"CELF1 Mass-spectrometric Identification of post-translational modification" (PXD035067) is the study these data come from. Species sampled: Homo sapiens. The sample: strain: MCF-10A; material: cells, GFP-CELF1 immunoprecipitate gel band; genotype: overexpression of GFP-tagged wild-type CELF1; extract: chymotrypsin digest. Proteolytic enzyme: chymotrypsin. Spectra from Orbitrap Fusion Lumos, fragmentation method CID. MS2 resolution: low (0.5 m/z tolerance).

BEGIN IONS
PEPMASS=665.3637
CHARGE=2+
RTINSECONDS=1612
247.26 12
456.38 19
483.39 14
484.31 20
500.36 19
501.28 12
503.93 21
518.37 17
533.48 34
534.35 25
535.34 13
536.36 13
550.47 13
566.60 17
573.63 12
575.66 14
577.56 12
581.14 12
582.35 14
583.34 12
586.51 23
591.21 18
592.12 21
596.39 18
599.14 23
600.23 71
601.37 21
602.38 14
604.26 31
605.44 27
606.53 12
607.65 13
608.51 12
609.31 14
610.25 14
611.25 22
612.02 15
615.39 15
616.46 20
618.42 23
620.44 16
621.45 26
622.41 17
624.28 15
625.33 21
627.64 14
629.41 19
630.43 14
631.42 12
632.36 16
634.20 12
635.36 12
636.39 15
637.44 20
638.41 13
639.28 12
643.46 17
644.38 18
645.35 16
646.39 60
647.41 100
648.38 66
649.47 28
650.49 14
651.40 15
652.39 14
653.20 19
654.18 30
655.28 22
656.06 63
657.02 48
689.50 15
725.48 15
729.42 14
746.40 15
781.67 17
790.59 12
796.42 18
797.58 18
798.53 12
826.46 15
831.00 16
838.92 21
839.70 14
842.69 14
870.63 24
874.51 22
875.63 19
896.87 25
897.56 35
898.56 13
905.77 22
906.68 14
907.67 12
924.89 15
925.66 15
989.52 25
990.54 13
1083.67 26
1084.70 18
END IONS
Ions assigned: 247.26 (y2+) | 534.35 (y5+) | 874.51 (y9+) | 989.52 (y10+) | 456.38 (b4+) | 725.48 (b7+) | 796.42 (b8+) | 897.56 (b9+) | 1083.67 (b11+) | 536.36 (b5-NH3+) | 656.06 (parent-H2O++) | 898.56 (b9+ iso1) | 990.54 (y10+ iso1) | 1084.70 (b11+ iso1)
Best candidate: KVIDPATATSVDL
Assignment confidence: very high
Modified residues: none
Theoretical neutral mass: 1328.7187 Da
Cleavages seen: 6 of 12
Protein: T-complex protein 1 subunit delta (CCT4, P50991)
Observed mass: 1328.713 Da
Peptide ends: one end was not made by the enzyme
Stretches of unproven order: K1-I3, P5-T7, S10-V11, D12-L13